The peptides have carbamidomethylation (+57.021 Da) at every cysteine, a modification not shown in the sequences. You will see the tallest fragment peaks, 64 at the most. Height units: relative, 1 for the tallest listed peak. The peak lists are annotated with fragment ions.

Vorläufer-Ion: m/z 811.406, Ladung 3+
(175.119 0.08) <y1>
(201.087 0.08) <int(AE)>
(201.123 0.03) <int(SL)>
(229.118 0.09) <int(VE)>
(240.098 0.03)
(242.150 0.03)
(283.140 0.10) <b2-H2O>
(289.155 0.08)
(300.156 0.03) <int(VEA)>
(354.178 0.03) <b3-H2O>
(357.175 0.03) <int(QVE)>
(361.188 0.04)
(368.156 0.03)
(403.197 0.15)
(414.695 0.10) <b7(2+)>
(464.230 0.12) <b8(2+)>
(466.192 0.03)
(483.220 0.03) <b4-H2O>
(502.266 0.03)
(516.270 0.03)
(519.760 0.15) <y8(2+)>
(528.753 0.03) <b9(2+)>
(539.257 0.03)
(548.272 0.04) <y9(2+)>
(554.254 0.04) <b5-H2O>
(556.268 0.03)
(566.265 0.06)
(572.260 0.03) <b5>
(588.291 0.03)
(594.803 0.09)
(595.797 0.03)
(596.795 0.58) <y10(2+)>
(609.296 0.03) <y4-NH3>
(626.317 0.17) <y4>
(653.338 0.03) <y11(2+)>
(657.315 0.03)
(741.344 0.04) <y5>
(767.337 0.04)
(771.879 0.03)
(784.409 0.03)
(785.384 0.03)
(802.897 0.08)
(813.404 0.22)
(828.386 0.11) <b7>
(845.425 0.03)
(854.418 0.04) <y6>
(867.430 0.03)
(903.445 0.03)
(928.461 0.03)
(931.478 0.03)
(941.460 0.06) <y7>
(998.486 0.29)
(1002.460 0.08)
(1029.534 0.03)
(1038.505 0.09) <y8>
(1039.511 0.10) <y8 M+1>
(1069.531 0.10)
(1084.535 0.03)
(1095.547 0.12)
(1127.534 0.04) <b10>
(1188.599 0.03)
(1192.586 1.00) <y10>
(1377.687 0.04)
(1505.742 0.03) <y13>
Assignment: [Carbamyl]-EKAEAQQVEALPGPSLDQWHR
Conf.: secure
Explained intensity: 62% | Bonds covered: 13 of 20 | Source protein: ADP-ribosylation factor-like protein 6-interacting protein 4 (ARL6IP4, Q66PJ3) | Species: Homo sapiens | Precursor neutral mass: 2431.196 Da

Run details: The biological source of the sample is Homo sapiens. Sample details: strain: LoVo. Proteolysis: trypsin. These are HCD spectra.